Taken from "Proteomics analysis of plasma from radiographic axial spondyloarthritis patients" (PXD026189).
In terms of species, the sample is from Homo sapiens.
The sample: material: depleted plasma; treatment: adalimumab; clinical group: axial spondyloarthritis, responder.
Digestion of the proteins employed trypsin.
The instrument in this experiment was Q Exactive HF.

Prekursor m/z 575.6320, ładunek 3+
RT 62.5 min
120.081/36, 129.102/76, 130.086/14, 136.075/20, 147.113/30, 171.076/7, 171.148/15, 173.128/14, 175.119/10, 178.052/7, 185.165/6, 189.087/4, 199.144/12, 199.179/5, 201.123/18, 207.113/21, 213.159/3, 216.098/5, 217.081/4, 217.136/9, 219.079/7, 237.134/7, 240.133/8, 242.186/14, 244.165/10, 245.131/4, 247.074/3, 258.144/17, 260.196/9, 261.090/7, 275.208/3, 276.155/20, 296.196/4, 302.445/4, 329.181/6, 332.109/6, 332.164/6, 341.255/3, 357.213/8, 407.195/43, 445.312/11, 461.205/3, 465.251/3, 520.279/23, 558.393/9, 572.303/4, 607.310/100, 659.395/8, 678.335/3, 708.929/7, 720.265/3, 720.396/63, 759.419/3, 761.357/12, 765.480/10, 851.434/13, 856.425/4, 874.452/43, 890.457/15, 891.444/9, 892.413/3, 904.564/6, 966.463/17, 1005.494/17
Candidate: IKVTTSQ[Deamidated]DMLSIMEK - 0.95
Modified residues: deamidation on Q7 | Precursor mass error: +0.3 ppm | Intensity explained: 66% | Cleavages seen: 10 of 14 | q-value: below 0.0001
Ions assigned: {"y1-18": 129.102, "y1-17": 130.086, "y1": 147.113, "TS-18 internal": 171.076, "VT-28 internal": 173.128, "TS internal": 189.087, "VT internal": 201.123, "SQ[Deamidated] internal": 217.081, "ML-28 internal": 217.136, "DM-28 internal": 219.079, "b2": 242.186, "ML internal": 245.131, "DM internal": 247.074, "y2-18": 258.144, "ME internal": 261.090, "y2": 276.155, "SQ[Deamidated]D internal": 332.109, "MLS internal": 332.164, "b3": 341.255, "y3": 407.195, "SIME internal": 461.205, "y4": 520.279, "y5": 607.310, "y6": 720.396, "b7": 759.419, "y7": 851.434, "b8": 874.452, "y8": 966.463, "b9": 1005.494}